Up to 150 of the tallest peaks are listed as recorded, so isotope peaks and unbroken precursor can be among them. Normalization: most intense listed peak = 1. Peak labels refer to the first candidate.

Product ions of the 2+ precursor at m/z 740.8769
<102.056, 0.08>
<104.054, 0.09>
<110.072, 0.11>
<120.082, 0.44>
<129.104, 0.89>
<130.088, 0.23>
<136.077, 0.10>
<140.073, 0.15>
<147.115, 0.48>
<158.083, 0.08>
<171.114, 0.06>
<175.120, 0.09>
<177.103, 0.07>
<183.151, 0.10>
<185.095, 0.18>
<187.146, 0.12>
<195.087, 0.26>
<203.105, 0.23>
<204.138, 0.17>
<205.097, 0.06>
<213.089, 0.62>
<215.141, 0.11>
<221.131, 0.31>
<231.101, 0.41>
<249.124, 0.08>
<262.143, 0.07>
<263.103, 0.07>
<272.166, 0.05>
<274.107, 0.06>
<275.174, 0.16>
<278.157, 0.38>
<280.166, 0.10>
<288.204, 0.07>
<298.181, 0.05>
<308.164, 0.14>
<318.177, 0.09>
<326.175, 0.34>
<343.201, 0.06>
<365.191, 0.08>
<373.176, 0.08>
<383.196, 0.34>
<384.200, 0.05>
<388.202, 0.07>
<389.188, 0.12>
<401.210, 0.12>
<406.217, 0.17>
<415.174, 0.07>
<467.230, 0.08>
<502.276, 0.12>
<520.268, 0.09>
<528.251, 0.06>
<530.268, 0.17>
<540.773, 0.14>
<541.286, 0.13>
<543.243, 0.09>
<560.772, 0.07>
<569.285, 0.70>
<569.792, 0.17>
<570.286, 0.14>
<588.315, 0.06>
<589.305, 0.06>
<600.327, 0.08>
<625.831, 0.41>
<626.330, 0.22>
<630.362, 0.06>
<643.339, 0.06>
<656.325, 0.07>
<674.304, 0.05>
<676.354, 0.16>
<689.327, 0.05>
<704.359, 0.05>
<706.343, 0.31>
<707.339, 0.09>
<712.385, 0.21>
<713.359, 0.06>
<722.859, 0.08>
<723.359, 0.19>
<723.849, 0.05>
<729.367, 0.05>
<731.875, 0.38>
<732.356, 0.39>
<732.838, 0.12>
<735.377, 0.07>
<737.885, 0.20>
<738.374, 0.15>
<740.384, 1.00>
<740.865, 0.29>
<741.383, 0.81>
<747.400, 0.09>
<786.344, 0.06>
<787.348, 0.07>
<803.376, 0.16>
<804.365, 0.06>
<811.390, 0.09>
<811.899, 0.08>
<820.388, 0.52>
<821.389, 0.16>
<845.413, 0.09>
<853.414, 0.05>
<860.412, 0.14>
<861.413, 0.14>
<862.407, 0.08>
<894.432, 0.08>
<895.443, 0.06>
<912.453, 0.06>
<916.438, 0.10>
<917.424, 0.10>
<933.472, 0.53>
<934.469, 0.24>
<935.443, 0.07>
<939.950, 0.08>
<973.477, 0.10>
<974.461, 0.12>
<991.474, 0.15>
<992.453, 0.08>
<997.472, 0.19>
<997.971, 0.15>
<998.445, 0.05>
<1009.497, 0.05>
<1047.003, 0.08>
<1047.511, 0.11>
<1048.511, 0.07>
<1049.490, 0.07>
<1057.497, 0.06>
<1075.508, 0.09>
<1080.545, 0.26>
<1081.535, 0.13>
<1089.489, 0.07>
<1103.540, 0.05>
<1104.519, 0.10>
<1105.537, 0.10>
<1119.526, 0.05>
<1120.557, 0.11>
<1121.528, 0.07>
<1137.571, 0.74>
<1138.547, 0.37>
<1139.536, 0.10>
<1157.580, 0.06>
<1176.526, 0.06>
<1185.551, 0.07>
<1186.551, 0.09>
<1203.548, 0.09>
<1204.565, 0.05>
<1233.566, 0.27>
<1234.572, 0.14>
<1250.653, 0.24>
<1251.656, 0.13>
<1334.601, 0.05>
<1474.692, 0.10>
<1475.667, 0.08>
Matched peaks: 147.115 is y1 +K, 278.157 is y2 +M, 406.217 is y3 +Q, 569.285 is y4 +Y, 706.343 is y5 +H, 820.388 is y6 +N, 933.472 is y7 +L, 1080.545 is y8 +F, 540.773 is y8++, 1137.571 is y9 +G, 1250.653 is y10 +L, 625.831 is y10++, 676.354 is y11++ +T, 231.101 is b2 +ET, 401.210 is b4 +LG, 129.104 is y1-H2O, 130.088 is y1-NH3, 389.188 is y3-NH3, 916.438 is y7-NH3, 560.772 is y9-NH3++, 213.089 is b2-H2O, 326.175 is b3-H2O, 383.196 is b4-H2O, 530.268 is b5-H2O, 102.056 is a1, 203.105 is a2, 731.875 is p-H2O++, 732.356 is p-NH3++, 171.114 is LG internal, 187.146 is TL-CO internal, 215.141 is TL internal, 272.166 is TLG internal, 104.054 is imm. M, 110.072 is imm. H, 120.082 is imm. F, 136.077 is imm. Y, 384.200 is b4-H2O isotope, 570.286 is y4 isotope, 626.330 is y10++ isotope, 821.389 is y6 isotope, 934.469 is y7 isotope, 1251.656 is y10 isotope
Call: ETLGFLNHYQMK, 99%
Mods: none
Molecular formula: C67H101N17O19S
Theoretical neutral mass: 1479.7180 Da
Mass error: +14.3 ppm
From protein: Heterogeneous nuclear ribonucleoprotein L (HNRNPL, P14866)
Position in protein: 557-568
Precursor neutral mass: 1479.739 Da
Peptide ends: one end was not made by the enzyme
Order not shown by the fragments: none

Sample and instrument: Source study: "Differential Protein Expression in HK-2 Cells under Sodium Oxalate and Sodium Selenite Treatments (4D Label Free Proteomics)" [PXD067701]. Organism: Homo sapiens. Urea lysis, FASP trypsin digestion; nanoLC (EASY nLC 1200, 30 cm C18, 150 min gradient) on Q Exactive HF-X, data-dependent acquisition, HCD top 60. Peptides were produced with trypsin as the protease. Fragmented using HCD.